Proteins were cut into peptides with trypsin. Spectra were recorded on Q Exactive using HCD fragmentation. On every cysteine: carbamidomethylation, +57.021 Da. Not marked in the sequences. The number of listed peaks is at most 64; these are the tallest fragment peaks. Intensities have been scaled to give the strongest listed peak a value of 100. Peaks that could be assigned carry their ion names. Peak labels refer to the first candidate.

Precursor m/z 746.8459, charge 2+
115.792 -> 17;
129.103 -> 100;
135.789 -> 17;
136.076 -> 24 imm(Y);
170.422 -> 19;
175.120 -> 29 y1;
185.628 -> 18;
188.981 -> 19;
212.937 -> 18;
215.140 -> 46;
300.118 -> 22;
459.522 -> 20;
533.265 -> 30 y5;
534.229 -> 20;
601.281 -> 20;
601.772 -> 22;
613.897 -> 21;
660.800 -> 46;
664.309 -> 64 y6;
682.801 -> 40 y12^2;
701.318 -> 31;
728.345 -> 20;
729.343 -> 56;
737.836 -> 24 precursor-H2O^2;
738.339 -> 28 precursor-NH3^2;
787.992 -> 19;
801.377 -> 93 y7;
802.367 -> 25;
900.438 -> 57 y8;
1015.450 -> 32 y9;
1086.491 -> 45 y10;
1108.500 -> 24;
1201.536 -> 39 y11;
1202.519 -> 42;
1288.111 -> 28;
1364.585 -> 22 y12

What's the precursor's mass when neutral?
Take the m/z, subtract 1.00728, multiply what remains by 2, and you get 1491.677 Da.

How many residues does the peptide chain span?
The peptide has 13 residues.

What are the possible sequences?
KYDADVHMATGER (99%)

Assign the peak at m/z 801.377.
m/z 801.377 = y7; the last 7 residues (HMATGER), charge 1+.

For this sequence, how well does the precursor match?
Theoretical m/z 746.8461; mass error -0.3 ppm.

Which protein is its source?
Uncharacterized protein (AXG93_938s1040, A0A176VRJ9), residues 712 to 724 (other genes whose proteins hold it: 1).